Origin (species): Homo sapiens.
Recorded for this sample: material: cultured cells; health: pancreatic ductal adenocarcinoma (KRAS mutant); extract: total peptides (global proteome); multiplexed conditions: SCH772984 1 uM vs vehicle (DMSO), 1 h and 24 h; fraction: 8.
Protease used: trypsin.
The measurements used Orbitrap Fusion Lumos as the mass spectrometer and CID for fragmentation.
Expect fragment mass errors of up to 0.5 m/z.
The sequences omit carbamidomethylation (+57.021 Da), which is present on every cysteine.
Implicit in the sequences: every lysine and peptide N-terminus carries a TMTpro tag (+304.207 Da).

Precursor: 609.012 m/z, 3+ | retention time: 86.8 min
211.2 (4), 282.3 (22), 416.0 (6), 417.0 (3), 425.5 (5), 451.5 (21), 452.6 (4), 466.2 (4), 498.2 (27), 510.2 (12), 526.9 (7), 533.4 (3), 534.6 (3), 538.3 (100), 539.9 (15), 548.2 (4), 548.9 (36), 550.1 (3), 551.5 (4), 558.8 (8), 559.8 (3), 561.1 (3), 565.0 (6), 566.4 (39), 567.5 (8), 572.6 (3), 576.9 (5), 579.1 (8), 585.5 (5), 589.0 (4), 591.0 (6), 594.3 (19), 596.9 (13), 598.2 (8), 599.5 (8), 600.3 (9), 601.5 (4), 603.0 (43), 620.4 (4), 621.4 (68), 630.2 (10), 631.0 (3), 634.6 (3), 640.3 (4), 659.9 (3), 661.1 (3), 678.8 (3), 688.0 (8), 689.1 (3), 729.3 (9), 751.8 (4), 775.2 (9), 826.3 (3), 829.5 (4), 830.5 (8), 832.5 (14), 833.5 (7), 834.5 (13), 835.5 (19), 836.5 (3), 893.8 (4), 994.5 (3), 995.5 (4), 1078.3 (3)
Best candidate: TLAELYTYDK
Match probability: 98%
Other possibilities: none in contention
Modifications: only the fixed ones
Formula: C72[13C]14H135N13[15N]4O25
Calculated monoisotopic mass: 1824.0166 Da
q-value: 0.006
Protein: Vacuolar protein sorting-associated protein 41 homolog (VPS41, P49754)
Position in protein: 513-522
Species: Homo sapiens
Precursor neutral mass: 1824.014 Da
Ions assigned:
211.2 4 ?
282.3 22 ?
416.0 6 ?
417.0 3 ?
425.5 5 ?
451.5 21 y(1)
452.6 4 y(1) 13C
466.2 4 ?
498.2 27 b(6) 2+
510.2 12 ?
526.9 7 ?
533.4 3 ?
534.6 3 ?
538.3 100 ?
539.9 15 b(7)-H2O 2+
548.2 4 ?
548.9 36 b(7) 2+
550.1 3 ?
551.5 4 ?
558.8 8 ?
559.8 3 ?
561.1 3 ?
565.0 6 ?
566.4 39 y(2)
567.5 8 y(2) 13C
572.6 3 ?
576.9 5 ?
579.1 8 ?
585.5 5 ?
589.0 4 ?
591.0 6 ?
594.3 19 ?
596.9 13 ?
598.2 8 ?
599.5 8 ?
600.3 9 ?
601.5 4 ?
603.0 43 precursor-H2O 3+
620.4 4 ?
621.4 68 b(8)-H2O 2+
630.2 10 b(8) 2+
631.0 3 ?
634.6 3 ?
640.3 4 ?
659.9 3 ?
661.1 3 ?
678.8 3 ?
688.0 8 b(9) 2+
689.1 3 ?
729.3 9 y(3)
751.8 4 ?
775.2 9 ?
826.3 3 ?
829.5 4 ?
830.5 8 y(4)
832.5 14 b(5)
833.5 7 b(5) 13C
834.5 13 ?
835.5 19 ?
836.5 3 ?
893.8 4 ?
994.5 3 ?
995.5 4 b(6)
1078.3 3 ?